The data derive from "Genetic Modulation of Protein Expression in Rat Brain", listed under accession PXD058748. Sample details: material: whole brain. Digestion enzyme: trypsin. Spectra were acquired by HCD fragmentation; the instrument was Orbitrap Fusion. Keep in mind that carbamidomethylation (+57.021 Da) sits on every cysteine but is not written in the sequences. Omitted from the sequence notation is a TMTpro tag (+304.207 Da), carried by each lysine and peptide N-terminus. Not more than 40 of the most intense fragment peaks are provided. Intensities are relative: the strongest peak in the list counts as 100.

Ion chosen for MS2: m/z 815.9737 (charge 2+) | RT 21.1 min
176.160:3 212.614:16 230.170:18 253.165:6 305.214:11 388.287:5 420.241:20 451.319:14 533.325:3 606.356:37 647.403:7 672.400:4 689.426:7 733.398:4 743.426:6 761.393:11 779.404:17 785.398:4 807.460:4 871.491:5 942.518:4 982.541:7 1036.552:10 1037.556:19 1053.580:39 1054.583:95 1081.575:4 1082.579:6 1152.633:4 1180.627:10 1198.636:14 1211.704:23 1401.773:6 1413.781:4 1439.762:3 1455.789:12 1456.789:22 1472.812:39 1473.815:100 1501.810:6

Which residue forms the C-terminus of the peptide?
Lysine, written K.

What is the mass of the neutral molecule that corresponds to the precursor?
It is 1629.933 Da, since (m/z − 1.00728) × 2 gives that value.

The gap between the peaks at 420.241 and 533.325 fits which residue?
It works out to 113.084, which fits leucine or isoleucine (L/I) (residue mass 113.084).

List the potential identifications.
DIRAQYEK, 99%

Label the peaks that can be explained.
305.214 = whole tag | 420.241 = b1 | 451.319 = y1 | 533.325 = b2 | 606.356 = y7++ | 672.400 = b3-NH3 | 689.426 = b3 | 743.426 = y3 | 807.460 = prec-NH3++ | 871.491 = y4 | 942.518 = y5 | 1152.633 = a7 | 1180.627 = b7 | 1211.704 = y7